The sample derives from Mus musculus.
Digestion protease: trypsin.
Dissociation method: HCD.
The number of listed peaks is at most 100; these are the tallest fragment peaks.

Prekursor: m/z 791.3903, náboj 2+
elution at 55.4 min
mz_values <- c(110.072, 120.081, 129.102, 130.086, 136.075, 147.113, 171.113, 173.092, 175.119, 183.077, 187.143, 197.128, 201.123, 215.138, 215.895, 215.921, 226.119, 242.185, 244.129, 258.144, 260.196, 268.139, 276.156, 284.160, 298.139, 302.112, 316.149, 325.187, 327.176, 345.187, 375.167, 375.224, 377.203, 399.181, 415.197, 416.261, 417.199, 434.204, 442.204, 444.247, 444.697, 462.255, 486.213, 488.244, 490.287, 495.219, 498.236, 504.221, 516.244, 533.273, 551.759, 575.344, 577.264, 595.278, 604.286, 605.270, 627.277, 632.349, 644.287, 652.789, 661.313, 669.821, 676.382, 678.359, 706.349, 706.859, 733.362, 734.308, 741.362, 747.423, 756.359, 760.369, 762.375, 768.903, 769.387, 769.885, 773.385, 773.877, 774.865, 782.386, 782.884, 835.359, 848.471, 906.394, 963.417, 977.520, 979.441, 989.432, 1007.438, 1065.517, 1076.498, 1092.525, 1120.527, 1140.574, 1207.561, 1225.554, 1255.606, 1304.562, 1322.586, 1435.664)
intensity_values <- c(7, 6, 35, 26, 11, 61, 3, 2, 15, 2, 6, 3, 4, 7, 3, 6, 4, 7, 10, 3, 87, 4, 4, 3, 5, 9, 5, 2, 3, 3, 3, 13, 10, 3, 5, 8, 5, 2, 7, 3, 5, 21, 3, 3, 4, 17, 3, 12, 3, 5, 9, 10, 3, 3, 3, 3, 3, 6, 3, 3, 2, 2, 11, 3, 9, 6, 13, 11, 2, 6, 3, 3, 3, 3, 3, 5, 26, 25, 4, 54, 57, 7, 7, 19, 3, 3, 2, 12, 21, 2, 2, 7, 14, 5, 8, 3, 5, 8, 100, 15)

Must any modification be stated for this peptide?
Yes, namely acetylation on the N-terminus.

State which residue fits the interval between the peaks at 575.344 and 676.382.
The peaks are 101.038 apart, matching threonine (T) with residue mass 101.048.

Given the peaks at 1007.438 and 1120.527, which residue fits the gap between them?
The peaks are 113.089 apart, matching leucine or isoleucine (L/I) with residue mass 113.084.

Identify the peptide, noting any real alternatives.
(+42.01)-QRDYETATLSDIK (85%) / something unlisted (15%)

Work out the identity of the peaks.
1322.586 = b11, 260.196 = y2, 147.113 = y1, 782.884 = p-NH3++, 782.386 = p-H2O++, 129.102 = y1-H2O, 130.086 = y1-NH3, 462.255 = y4, 1007.438 = b8, 906.394 = b7, 495.219 = b8-H2O++, 1435.664 = b12, 1120.527 = b9, 375.224 = y3, 989.432 = b8-H2O, 504.221 = b8++, 676.382 = y6, 734.308 = b5, 136.075 = Imm-Y, 575.344 = y5, 551.759 = b9-H2O++, 706.349 = y12++, 1207.561 = b10, 1304.562 = b11-H2O, 215.138 = internal-TL, 242.185 = y2-H2O, 848.471 = y8, 835.359 = b6, 442.204 = b3, 1092.525 = a9, 187.143 = internal-TL-CO, 747.423 = y7, 316.149 = internal-LSD, 1255.606 = y11, 298.139 = internal-LSD-H2O, 1140.574 = y10, 444.697 = b7-H2O++, 417.199 = internal-TLSD, 201.123 = internal-LS, 605.270 = b4, 595.278 = b10-H2O++, 604.286 = b10++, 652.789 = b11-H2O++, 977.520 = y9, 197.128 = internal-TL-H2O, 327.176 = b2, 444.247 = y4-H2O, 173.092 = internal-TA, 979.441 = a8

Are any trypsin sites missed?
1 skipped, after R2.